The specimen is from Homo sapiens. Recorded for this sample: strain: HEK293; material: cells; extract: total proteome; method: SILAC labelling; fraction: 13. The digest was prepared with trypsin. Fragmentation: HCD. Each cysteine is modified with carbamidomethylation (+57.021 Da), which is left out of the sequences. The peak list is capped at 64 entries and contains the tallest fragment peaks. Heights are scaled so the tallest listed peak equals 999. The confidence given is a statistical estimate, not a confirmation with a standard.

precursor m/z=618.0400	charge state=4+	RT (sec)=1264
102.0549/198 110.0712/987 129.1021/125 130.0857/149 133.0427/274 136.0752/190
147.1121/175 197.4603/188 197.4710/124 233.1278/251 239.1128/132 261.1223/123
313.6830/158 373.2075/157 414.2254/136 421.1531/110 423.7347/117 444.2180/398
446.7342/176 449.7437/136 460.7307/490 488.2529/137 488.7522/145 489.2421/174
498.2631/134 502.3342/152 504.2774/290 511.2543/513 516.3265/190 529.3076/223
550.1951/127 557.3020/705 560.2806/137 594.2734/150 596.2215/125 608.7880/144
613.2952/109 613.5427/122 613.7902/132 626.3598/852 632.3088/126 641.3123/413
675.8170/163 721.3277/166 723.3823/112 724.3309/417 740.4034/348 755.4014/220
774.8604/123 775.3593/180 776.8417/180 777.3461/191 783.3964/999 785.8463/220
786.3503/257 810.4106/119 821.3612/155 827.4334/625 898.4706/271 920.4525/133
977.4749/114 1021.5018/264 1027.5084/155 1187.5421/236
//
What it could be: {"RSEALPEHTPYCEASNPRPEK at M+1": 0.90}
Modifications: only the fixed ones
Chemical formula: C104H162N32O36S
Calculated mass: 2467.1550 Da
Intensity explained: 83%
Protein match: Centrosomal protein of 170 kDa protein B (CEP170B, Q9Y4F5)
Position in protein: 130-150
Taxon: Homo sapiens
Fragment ions: 783.3964 is b7, 110.0712 is immonium H, 626.3598 is y5, 557.3020 is b5, 827.4334 is y7, 511.2543 is b9^2, 460.7307 is b8^2, 724.3309 is y12^2, 641.3123 is b11^2, 444.2180 is b4, 740.4034 is y6, 133.0427 is immonium C(cam), 898.4706 is y8, 1021.5018 is b9, 786.3503 is b13^2+i, 233.1278 is int(PY-CO), 1187.5421 is y10, 529.3076 is y4, 785.8463 is b13^2, 755.4014 is a7, 102.0549 is immonium E, 777.3461 is b13-H2O^2+i, 136.0752 is immonium Y, 775.3593 is y13^2+i, 776.8417 is b13-H2O^2, 147.1121 is y1, 721.3277 is b12^2, 313.6830 is y5^2, 373.2075 is y3, 821.3612 is b14^2, 1027.5084 is y9, 594.2734 is y10^2, 130.0857 is y1-NH3, 449.7437 is y8^2, 920.4525 is b8, 239.1128 is int(HT), 613.7902 is parent-NH3^4+i, 550.1951 is int(PYCE), 632.3088 is b11-H2O^2, 129.1021 is y1-H2O, 261.1223 is int(PY), 774.8604 is y13^2, 613.5427 is parent-NH3^4, 810.4106 is y7-NH3, 723.3823 is y6-NH3, 421.1531 is int(PYC), 613.2952 is parent-H2O^4